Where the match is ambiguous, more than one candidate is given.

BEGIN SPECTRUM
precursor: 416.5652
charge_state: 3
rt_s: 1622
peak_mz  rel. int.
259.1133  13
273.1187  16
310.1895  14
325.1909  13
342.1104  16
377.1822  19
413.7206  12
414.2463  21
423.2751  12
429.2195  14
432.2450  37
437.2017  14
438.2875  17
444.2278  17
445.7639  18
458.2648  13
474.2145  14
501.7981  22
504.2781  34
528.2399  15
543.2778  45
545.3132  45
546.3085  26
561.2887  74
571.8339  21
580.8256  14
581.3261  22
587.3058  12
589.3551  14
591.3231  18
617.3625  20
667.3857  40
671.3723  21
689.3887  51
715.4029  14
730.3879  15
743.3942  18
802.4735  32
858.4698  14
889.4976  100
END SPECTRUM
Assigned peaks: 432.25 [y4], 561.29 [y5 +E], 689.39 [y6 +K], 802.47 [y7 +L], 889.50 [y8 +S], 501.80 [y9++ +L], 545.31 [y10++ +S], 580.83 [y11++ +A], 543.28 [y5-H2O], 671.37 [y6-H2O], 571.83 [y11-H2O++], 458.26 [SLKE internal]
Best hit: SASLSLKEEGVK [confident]
Molecular formula: C53H94N14O20; Mass error: -2.5 ppm; Explained intensity: 49%; Backbone bonds with an ion: 8 of 11; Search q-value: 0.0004; Observed mass: 1246.674 Da

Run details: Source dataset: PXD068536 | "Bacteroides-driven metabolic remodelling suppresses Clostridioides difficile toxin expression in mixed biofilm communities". The sample was obtained from Phocaeicola dorei CL02T00C15. Recorded for this sample: strain: CL02T00C15; medium: SAB+ broth. Digestion was done with trypsin. Analysis was carried out on timsTOF Pro.